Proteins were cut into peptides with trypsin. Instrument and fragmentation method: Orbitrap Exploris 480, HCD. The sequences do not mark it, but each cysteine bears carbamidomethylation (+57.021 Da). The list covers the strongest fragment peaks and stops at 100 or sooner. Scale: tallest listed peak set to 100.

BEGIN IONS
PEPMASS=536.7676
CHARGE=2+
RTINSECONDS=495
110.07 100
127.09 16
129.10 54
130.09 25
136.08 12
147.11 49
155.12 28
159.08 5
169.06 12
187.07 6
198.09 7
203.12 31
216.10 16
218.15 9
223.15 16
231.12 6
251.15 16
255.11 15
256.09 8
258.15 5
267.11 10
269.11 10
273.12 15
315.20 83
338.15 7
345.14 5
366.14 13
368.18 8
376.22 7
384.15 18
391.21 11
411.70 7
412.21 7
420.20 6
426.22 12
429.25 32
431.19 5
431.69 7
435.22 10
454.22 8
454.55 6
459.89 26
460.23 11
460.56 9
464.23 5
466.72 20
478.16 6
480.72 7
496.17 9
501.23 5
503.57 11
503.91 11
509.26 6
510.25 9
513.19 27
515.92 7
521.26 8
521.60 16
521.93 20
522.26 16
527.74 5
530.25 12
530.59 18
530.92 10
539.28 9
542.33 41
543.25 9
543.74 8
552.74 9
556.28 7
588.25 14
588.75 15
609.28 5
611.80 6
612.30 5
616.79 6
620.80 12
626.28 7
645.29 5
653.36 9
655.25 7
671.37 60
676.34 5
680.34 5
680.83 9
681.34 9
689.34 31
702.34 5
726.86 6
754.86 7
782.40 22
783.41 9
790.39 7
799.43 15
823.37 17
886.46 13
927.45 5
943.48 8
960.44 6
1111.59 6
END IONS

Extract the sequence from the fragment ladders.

Converting the precursor at m/z 536.7676 (2+) to neutral mass gives 1071.521 Da.

The y series goes from the C-terminus, and its starting value is water plus a proton (19.018):
y1 147.11: +128.09 = K
y2 218.15: +71.04 = A
y3 315.20: +97.05 = P
y4 429.25: +114.05 = N
y5 542.33: +113.08 = L/I
y6 671.37: +129.04 = E
y7 799.43: +128.06 = Q
y8 886.46: +87.03 = S
y9 943.48: +57.02 = G
How far from the last y ion to MH+? 129.05 = E

EGSQELNPAK is the matched peptide, and its calculated mass is 1071.520 Da. These steps cannot tell L from I.

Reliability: almost certain
Matched peaks: 147.11: y1 | 218.15: y2 | 315.20: y3 | 429.25: y4 | 542.33: y5 | 671.37: y6 | 799.43: y7 | 886.46: y8 | 943.48: y9 | 187.07: b2 | 129.10: y1-H2O | 130.09: y1-NH3 | 412.21: y4-NH3 | 653.36: y6-H2O | 391.21: y7-H2O^2+ | 435.22: y8-NH3^2+ | 169.06: b2-H2O | 256.09: b3-H2O | 384.15: b4-H2O | 513.19: b5-H2O | 626.28: b6-H2O | 159.08: a2 | 255.11: int GSQ-H2O | 273.12: int GSQ | 345.14: int SQE